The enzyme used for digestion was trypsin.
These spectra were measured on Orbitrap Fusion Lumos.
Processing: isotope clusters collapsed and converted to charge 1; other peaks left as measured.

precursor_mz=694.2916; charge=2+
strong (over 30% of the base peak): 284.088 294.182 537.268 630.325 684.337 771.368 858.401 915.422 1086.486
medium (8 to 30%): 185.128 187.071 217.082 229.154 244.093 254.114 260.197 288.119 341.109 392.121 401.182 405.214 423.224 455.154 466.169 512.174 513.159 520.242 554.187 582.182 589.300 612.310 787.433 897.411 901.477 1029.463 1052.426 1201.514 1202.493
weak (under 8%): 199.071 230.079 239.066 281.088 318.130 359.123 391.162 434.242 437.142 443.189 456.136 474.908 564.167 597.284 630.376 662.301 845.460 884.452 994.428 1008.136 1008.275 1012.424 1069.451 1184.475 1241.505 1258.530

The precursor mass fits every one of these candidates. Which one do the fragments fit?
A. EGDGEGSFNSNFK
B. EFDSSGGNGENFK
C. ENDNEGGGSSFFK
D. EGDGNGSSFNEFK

D, which is EGDGNGSSFNEFK.

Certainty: 0.99
Peak identities: y2 294.182, y3 423.224, y4 537.268, y5 684.337, y6 771.368, y7 858.401, y8 915.422, y9 1029.463, y10 1086.486, y11 1201.514, y12 1258.530, b2 187.071, b4 359.123, y3-18 405.214, y4-17 520.242, y8-18 897.411, y10-17 1069.451, y12-17 1241.505, b3-18 284.088, b4-18 341.109, b5-18 455.154, b5-17 456.136, b6-18 512.174, b6-17 513.159, internal GDG 230.079, internal NE 244.093, internal FNE 391.162